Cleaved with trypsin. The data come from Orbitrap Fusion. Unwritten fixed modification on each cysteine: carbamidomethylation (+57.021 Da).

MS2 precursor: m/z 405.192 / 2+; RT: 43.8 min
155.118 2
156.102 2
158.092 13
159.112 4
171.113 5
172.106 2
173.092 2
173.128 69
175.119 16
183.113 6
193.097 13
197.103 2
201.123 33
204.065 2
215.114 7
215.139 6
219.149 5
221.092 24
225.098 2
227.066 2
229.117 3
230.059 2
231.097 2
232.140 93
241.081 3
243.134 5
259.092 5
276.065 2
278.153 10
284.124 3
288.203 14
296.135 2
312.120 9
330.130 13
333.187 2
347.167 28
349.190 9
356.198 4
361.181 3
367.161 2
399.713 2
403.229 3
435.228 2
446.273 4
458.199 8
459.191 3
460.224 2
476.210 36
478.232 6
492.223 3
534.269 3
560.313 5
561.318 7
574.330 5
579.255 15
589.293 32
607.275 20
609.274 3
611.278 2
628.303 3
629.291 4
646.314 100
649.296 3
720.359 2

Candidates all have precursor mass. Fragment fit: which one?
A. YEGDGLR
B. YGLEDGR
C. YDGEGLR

YGLEDGR, option B.

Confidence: confident, 99%
Peaks accounted for:
mz,ion
175.119,y1
232.140,y2
347.167,y3
476.210,y4
589.293,y5
646.314,y6
221.092,b2
158.092,y1-17
215.114,y2-17
458.199,y4-18
628.303,y6-18
629.291,y6-17
193.097,a2
171.113,internal GL
215.139,internal LE-28
243.134,internal LE